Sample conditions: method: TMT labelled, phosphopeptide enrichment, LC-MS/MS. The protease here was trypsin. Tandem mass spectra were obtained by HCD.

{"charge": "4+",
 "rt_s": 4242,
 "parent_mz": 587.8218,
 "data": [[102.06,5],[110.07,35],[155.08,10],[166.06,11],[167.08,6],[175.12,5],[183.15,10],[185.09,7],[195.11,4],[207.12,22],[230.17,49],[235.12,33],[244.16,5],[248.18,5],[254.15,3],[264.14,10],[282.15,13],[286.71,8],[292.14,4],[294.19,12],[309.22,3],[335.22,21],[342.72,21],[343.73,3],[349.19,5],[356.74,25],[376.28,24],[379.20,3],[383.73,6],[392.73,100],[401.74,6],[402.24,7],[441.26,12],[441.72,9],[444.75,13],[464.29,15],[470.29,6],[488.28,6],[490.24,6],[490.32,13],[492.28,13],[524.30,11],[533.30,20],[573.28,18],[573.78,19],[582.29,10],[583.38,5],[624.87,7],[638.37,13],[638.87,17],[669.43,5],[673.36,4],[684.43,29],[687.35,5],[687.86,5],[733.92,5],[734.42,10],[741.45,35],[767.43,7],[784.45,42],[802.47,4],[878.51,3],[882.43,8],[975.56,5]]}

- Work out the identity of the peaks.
  376.28 (y1), 490.32 (y2), 294.19 (y3^2), 684.43 (y4), 342.72 (y4^2), 741.45 (y5), 878.51 (y6), 975.56 (y7), 488.28 (y7^2), 733.92 (y12^2), 244.16 (b2^2), 882.43 (b5), 441.72 (b5^2), 490.24 (b6^2), 582.29 (b8^2), 687.35 (b10^2), 470.29 (b2-17), 583.38 (b3-17), 669.43 (b4-98), 335.22 (b4-98^2), 784.45 (b5-98), 392.73 (b5-98^2), 441.26 (b6-98^2), 533.30 (b8-98^2), 573.28 (b8-18^2), 638.37 (b10-98^2), 155.08 (internal GP), 167.08 (internal PS-18), 185.09 (internal PS), 195.11 (internal PP), 207.12 (internal PH-28), 235.12 (internal PH), 264.14 (internal PPS-18), 282.15 (internal PPS), 292.14 (internal PHG), 379.20 (internal PPSP), 492.28 (internal PPSPL), 110.07 (Imm-H), 230.17 (whole tag), 573.78 (b8-18^2 13C), 638.87 (b10-98^2 13C), 687.86 (b10^2 13C)

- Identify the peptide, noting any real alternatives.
  - [+229.1629]-RTLS[+79.9663]DPPSPLPHGPPNK[+229.1629] (0.98)

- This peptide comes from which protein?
  Arf-GAP with SH3 domain, ANK repeat and PH domain-containing protein 1 (Asap1, Q9QWY8), residues 851 to 867.

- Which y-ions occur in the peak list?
  y1, y2, y3, y4, y5, y6, y7 and y12.